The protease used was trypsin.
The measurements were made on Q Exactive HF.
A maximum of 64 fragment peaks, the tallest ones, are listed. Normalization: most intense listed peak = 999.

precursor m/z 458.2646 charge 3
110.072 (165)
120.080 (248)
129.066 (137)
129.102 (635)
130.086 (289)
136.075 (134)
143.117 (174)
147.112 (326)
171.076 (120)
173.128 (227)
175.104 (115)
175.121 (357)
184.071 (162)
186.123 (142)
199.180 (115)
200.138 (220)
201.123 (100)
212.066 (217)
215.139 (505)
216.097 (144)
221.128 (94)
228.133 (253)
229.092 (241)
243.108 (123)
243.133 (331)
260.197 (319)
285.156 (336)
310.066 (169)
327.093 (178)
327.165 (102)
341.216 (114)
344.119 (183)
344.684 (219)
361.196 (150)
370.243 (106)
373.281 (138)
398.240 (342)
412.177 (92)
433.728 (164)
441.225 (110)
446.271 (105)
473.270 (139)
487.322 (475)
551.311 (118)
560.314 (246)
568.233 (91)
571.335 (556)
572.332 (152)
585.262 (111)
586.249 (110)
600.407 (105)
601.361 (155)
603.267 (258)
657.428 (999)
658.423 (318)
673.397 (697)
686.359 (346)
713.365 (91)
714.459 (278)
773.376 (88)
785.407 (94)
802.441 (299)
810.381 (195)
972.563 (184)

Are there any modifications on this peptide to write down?
None.

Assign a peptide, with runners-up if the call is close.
{"TNGKDSIGINIIK": "99%"}

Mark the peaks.
y1-H2O (129.10); y1-NH3 (130.09); y1 (147.11); b2 (216.10); y2 (260.20); int. GIN (285.16); int. INI (341.22); y3 (373.28); int. IGIN (398.24); y4 (487.32); b6-H2O (585.26); b6-NH3 (586.25); y5 (600.41); b6 (603.27); y6 (657.43); b8 (773.38); y9 (972.56)

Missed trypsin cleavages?
Yes: after K4 (1 in all).

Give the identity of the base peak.
m/z 657.428 = y6; the last 6 residues (GINIIK), charge 1+.

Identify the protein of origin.
Transporter involved in surfactin self-resistance (BATR1942_00890, A0ABM5LTE9), residues 310 to 322.